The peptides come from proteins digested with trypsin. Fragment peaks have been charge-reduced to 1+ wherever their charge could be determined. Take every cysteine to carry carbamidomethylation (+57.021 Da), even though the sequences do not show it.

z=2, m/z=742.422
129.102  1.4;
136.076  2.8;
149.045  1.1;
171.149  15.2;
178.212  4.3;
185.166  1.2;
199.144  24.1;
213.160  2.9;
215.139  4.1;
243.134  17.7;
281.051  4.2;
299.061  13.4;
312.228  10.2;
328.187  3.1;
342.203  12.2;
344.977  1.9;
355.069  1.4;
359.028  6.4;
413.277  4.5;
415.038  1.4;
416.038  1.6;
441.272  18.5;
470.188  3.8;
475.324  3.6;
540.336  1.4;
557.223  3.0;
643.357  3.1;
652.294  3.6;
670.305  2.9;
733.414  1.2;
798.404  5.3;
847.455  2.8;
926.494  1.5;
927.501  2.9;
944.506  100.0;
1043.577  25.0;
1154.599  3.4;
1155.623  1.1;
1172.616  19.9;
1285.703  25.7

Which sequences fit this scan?
VVLEVPNEESLKK
Assignment confidence: high, 99%
Competing matches: none

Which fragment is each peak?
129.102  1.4 [y1-H2O];
136.076  2.8 [?];
149.045  1.1 [?];
171.149  15.2 [a2];
178.212  4.3 [?];
185.166  1.2 [int VL-CO];
199.144  24.1 [b2];
213.160  2.9 [int VL];
215.139  4.1 [int LE-CO];
243.134  17.7 [int LE];
281.051  4.2 [?];
299.061  13.4 [?];
312.228  10.2 [b3];
328.187  3.1 [?];
342.203  12.2 [int VLE];
344.977  1.9 [?];
355.069  1.4 [?];
359.028  6.4 [?];
413.277  4.5 [a4];
415.038  1.4 [?];
416.038  1.6 [?];
441.272  18.5 [b4];
470.188  3.8 [int PNEE];
475.324  3.6 [y4];
540.336  1.4 [b5];
557.223  3.0 [int PNEES];
643.357  3.1 [y11++];
652.294  3.6 [?];
670.305  2.9 [int PNEESL];
733.414  1.2 [y6];
798.404  5.3 [?];
847.455  2.8 [y7];
926.494  1.5 [y8-H2O];
927.501  2.9 [?];
944.506  100.0 [y8];
1043.577  25.0 [y9];
1154.599  3.4 [y10-H2O];
1155.623  1.1 [?];
1172.616  19.9 [y10];
1285.703  25.7 [y11]

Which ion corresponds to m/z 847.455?
m/z 847.455 represents y7, namely the last 7 residues (NEESLKK), charge 1+.

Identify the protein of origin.
peptidyl-tRNA hydrolase (SFRICE_021315, A0A2H1W082, Spodoptera frugiperda), residues 61 to 73 (other genes whose proteins hold it: 2).

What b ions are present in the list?
b2, b3, b4 and b5.